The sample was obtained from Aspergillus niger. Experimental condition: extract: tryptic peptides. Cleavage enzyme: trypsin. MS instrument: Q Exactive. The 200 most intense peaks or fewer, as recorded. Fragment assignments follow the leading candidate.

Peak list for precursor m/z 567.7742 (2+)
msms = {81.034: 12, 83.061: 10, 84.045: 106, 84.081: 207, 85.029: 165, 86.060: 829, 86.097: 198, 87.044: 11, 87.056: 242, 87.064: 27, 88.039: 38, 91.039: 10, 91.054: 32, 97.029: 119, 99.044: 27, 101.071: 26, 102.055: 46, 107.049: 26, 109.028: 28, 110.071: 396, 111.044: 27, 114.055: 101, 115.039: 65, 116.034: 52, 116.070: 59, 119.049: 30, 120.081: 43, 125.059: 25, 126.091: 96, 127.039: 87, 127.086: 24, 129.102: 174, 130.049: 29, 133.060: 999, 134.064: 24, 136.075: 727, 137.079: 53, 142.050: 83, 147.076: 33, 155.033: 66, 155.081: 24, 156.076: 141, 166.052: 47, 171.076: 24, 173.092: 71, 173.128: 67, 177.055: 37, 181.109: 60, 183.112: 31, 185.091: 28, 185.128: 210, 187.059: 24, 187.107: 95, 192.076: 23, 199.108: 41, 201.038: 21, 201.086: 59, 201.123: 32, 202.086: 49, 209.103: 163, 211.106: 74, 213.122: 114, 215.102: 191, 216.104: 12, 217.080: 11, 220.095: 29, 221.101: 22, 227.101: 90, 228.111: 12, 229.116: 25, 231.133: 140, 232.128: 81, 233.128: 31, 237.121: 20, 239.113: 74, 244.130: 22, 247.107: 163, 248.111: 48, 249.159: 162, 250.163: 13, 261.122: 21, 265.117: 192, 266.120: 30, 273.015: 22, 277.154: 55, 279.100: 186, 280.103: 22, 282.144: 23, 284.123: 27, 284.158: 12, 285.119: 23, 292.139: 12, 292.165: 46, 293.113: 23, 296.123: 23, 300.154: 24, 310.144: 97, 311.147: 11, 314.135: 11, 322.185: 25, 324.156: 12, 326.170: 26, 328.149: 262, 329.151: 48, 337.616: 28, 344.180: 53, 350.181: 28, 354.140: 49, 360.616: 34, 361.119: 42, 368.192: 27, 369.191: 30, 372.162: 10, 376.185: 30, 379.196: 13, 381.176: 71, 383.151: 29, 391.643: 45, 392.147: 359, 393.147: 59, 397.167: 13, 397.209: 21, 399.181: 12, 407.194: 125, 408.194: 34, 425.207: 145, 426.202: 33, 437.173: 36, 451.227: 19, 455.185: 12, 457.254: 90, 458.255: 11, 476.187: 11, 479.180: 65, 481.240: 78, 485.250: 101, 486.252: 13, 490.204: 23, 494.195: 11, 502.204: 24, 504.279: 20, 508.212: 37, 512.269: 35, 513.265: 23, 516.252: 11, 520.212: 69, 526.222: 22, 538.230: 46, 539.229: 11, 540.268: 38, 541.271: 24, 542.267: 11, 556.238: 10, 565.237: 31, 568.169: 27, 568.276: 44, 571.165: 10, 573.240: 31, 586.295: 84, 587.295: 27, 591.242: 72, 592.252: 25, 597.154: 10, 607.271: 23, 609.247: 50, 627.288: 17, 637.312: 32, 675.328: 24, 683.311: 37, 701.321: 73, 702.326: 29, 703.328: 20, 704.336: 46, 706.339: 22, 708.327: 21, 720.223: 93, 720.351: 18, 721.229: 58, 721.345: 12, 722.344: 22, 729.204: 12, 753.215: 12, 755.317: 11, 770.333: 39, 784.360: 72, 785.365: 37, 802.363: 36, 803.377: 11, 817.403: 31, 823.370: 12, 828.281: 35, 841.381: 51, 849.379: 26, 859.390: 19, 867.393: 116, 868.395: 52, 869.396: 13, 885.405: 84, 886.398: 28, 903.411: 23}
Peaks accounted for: 86.097 -> imm(L/I), 87.056 -> imm(N), 88.039 -> imm(D), 110.071 -> imm(H), 116.034 -> y1-NH3, 133.060 -> y1, 134.064 -> y1 M+1, 136.075 -> imm(Y), 137.079 -> imm(Y) M+1, 215.102 -> y2-NH3, 216.104 -> y2-NH3 M+1, 232.128 -> y2, 249.159 -> a2, 250.163 -> a2 M+1, 277.154 -> b2, 322.185 -> internal-IAH, 354.140 -> internal-HTD, 455.185 -> internal-HTDT, 457.254 -> a4, 458.255 -> a4 M+1, 485.250 -> b4, 486.252 -> b4 M+1, 586.295 -> b5, 587.295 -> b5 M+1, 683.311 -> b6-H2O, 701.321 -> b6, 702.326 -> b6 M+1, 703.328 -> b6 M+2, 770.333 -> y7-NH3, 784.360 -> b7-H2O, 785.365 -> b7-H2O M+1, 802.363 -> b7, 885.405 -> b8-H2O, 903.411 -> b8
Likeliest peptide: YIAHTDTTVN
Assignment confidence: near certain
Chemical formula: C49H75N13O18
Calculated mass: 1133.5353 Da
Intensity explained: 32%
Observed mass: 1133.534 Da
Order not fixed by the main ion series: Y1-I2, A3-H4